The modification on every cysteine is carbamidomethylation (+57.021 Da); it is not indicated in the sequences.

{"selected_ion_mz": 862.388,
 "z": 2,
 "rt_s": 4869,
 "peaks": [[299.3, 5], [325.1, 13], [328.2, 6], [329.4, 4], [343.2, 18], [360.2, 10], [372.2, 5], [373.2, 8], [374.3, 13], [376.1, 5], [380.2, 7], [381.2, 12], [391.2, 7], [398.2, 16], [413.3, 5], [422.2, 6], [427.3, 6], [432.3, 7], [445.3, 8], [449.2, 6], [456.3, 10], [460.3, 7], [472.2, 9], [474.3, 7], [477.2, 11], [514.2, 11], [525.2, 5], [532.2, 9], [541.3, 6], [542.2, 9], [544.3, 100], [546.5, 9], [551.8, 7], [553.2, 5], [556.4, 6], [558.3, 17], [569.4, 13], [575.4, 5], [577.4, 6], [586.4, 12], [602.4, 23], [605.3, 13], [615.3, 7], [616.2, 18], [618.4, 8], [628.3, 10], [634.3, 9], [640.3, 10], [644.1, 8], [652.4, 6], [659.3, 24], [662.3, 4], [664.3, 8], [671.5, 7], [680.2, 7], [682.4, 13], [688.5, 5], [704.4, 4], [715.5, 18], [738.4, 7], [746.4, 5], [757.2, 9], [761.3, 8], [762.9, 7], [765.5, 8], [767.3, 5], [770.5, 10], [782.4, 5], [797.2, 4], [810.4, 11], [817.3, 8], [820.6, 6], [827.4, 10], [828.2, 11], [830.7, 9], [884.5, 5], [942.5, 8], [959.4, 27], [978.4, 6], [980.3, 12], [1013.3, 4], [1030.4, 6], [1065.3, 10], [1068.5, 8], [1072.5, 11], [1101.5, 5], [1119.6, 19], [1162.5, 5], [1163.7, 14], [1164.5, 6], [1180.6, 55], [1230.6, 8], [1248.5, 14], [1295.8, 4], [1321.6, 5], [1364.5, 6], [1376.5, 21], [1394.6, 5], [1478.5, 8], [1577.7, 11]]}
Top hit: LSFEQCNGEDPSNVK (confidence 0.99)
Modifications: only the fixed ones | Formula: C71H110N20O28S | Calculated monoisotopic mass: 1722.7519 Da | Bond coverage: 9 of 14 | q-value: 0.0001 | Stretches of unproven order: L1-F3, N7-E9, P11-S12
Ions assigned: {"360.2": "y3", "544.3": "y5", "659.3": "y6", "959.4": "y9", "1119.6": "y10", "1376.5": "y12", "477.2": "b4", "605.3": "b5", "765.5": "b6", "1065.3": "b9", "1180.6": "b10", "1364.5": "b12", "1478.5": "b13", "1577.7": "b14", "343.2": "y3-NH3", "770.5": "y7-H2O", "827.4": "y8-H2O", "942.5": "y9-NH3", "1101.5": "y10-H2O", "1230.6": "y11-NH3", "1162.5": "b10-H2O", "449.2": "a4", "577.4": "a5"}

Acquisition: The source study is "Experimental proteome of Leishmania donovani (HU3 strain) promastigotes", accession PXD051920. Sampled organism(s): Leishmania donovani. Experimental condition: strain: HU3; material: promastigote cells; time: mid-logarithmic growth phase; medium: RPMI with 10% fetal bovine serum and hemin. The protein sample was treated with trypsin for digestion. These spectra were measured on LTQ Orbitrap Velos. The fragment scans are low resolution (about ±0.5 m/z).